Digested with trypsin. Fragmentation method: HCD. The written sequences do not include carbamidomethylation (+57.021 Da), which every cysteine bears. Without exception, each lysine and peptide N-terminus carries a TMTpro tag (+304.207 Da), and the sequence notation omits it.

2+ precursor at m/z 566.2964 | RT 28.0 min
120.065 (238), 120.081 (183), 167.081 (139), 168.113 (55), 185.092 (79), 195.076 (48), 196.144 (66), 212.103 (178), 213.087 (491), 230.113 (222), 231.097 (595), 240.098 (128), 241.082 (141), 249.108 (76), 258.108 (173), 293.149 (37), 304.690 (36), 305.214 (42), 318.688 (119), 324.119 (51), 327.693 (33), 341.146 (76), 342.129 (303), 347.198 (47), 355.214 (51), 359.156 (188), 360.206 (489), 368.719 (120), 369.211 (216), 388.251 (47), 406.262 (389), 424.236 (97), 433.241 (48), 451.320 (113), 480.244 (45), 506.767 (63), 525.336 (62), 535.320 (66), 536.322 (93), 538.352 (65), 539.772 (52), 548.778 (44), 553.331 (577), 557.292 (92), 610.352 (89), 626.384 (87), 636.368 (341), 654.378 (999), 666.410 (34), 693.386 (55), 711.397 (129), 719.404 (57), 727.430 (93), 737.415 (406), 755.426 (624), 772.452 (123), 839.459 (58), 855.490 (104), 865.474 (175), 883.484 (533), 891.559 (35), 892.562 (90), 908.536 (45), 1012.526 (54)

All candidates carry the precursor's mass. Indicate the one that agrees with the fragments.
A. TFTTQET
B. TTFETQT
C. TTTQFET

Answer: A
Matched b and y ions stand at 8 for A, 4 for B and 5 for C.

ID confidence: 99%
Ions assigned:
mz,ion
654.378,b3
755.426,b4
231.097,y2-H2O
553.331,b2
883.484,b5
737.415,b4-H2O
406.262,b1
636.368,b3-H2O
120.065,y1
230.113,int(TQ)
359.156,y3-H2O
120.081,immonium F
212.103,int(TQ-H2O)
865.474,b5-H2O
258.108,int(QE)
240.098,int(QE-H2O)
855.490,a5
727.430,a4
557.292,precursor-H2O^2
626.384,a3
249.108,y2
535.320,b2-H2O
525.336,a2
1012.526,b6
305.214,cleaved tag